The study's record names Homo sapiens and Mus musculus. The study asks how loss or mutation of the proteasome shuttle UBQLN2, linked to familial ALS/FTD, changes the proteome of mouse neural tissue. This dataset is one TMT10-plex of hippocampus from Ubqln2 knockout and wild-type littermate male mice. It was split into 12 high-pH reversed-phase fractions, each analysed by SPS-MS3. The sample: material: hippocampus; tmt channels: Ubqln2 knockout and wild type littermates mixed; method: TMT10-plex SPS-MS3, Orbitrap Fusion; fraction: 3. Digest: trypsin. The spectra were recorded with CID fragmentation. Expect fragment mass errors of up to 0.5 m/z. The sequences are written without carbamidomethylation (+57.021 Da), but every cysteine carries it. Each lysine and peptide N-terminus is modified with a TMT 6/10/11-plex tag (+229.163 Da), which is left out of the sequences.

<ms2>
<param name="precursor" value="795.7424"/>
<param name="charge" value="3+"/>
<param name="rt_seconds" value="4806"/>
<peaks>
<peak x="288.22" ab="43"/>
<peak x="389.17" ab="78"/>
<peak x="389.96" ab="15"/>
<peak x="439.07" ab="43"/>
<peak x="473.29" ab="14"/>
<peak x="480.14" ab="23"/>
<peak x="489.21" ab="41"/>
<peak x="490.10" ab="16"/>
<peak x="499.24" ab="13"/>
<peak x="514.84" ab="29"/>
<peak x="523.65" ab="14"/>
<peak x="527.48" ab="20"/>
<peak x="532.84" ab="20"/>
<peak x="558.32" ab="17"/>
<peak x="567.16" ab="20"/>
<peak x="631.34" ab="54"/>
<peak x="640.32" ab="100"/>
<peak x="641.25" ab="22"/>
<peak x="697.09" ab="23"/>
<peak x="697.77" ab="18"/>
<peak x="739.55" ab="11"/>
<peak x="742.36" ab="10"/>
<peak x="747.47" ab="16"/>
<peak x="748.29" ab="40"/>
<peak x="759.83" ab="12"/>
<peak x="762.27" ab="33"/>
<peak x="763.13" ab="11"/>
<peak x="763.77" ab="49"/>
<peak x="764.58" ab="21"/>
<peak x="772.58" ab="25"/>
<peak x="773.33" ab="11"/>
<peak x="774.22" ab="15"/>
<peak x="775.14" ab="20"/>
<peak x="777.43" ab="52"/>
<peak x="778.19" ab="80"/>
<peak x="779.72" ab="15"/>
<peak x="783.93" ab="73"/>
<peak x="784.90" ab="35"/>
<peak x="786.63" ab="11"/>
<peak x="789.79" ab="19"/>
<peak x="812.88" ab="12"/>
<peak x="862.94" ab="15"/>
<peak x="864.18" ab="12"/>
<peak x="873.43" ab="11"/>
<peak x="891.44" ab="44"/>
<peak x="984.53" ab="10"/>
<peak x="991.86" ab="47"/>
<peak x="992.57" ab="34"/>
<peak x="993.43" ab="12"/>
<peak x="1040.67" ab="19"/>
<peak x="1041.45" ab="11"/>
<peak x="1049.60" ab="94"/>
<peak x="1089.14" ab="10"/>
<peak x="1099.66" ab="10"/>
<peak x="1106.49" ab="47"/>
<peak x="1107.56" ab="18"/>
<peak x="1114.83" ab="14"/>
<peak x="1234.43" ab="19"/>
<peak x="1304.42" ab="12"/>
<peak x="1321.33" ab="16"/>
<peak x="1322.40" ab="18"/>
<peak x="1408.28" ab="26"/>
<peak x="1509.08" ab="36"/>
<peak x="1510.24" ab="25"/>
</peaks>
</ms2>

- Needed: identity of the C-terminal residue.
  Arginine [R].

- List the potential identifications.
  SPLIHVTSSQNTETEEDLR 0.99

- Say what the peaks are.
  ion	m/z
y2	288.22
b5(2+)	389.17
b6(2+)	439.07
b7(2+)	489.21
a3	499.24
b3	527.48
b8(2+)	532.84
b10-H2O(2+)	631.34
b4 or b10(2+)	640.32
b11(2+)	697.77
b12(2+)	748.29
y6	762.27
y6 13C	763.13
b5	777.43
parent-H2O(3+)	789.79
b13(2+)	812.88
b14(2+)	862.94
y15(2+) or y7-H2O	873.43
y7	891.44
b16(2+)	991.86
y8	992.57
y8 13C	993.43
b17-H2O(2+)	1040.67
b17(2+)	1049.60
y9	1106.49
y9 13C	1107.56
y10	1234.43